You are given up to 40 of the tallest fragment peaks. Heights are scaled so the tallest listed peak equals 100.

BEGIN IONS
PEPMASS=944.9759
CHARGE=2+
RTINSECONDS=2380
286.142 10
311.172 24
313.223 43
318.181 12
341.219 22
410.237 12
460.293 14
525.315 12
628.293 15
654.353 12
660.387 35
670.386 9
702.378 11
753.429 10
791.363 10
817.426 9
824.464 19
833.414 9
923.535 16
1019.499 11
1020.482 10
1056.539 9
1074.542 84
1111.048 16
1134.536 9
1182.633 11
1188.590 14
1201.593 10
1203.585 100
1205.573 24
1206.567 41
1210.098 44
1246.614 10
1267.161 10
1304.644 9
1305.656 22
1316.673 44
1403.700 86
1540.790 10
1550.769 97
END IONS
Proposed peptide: AALESLVGEWMSTPLER, probability 90%
Calculated monoisotopic mass: 1887.9400 Da | Precursor mass error: -1.5 ppm | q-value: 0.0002
Fragment annotation: y10 1205.573, y8 1019.499, y6 702.378, y7 833.414, b10 1056.539, y11 1304.644
Likely co-fragmented peptide: TSEPNVYAVGDIIPTPMLAHMASAEC(cam)VVAVEHIAGK, 4+, precursor 945.22. Ions: y5 525.315, b6 628.293, y7 753.429, b7 791.363, y8 824.464, y9 923.535, y11 1182.633, y15 1540.790

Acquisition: Source species: Myxococcus xanthus. Experimental condition: material: cells; treatment: biotin 100 µM and cephalexin 35 µg/ml; time: 4 h; medium: 1% CTT liquid medium; extract: streptavidin enrichment of biotinylated proteins, on-bead tryptic digest. The digesting enzyme was trypsin. Precursors were fragmented using HCD; instrument: Orbitrap Exploris 480.